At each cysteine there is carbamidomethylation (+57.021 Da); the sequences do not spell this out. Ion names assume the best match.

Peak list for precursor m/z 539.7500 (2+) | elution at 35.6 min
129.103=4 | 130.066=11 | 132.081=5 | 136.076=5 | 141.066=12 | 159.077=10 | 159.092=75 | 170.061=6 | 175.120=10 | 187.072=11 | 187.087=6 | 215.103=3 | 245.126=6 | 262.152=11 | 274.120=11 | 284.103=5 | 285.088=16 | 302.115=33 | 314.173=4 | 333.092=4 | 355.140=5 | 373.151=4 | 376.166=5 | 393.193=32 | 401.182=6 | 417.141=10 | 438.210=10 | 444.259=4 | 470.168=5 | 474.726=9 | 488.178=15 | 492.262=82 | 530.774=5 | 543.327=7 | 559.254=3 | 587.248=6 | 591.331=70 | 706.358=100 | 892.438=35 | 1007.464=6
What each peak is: a2+ (159.08) | imm W (159.09) | y1+ (175.12) | b2+ (187.07) | internal DV (215.10) | y2-NH3+ (245.13) | y2+ (262.15) | internal DW-CO (274.12) | internal DW (302.12) | internal DVV (314.17) | b3-H2O+ (355.14) | b3+ (373.15) | y3-NH3+ (376.17) | y3+ (393.19) | internal WDV (401.18) | internal DWD (417.14) | y7-NH3++ (438.21) | b4-H2O+ (470.17) | b4+ (488.18) | y4+ (492.26) | a5+ (559.25) | b5+ (587.25) | y5+ (591.33) | y6+ (706.36) | y7+ (892.44) | y8+ (1007.46)
Best hit: ADWDVVMSR, probability 0.90
Modifications: none | Precursor mass error: -5.4 ppm | Matched intensity: 85% | Species: Homo sapiens | Measured neutral mass: 1077.485 Da

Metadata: Source species: Homo sapiens. Fragmentation = HCD.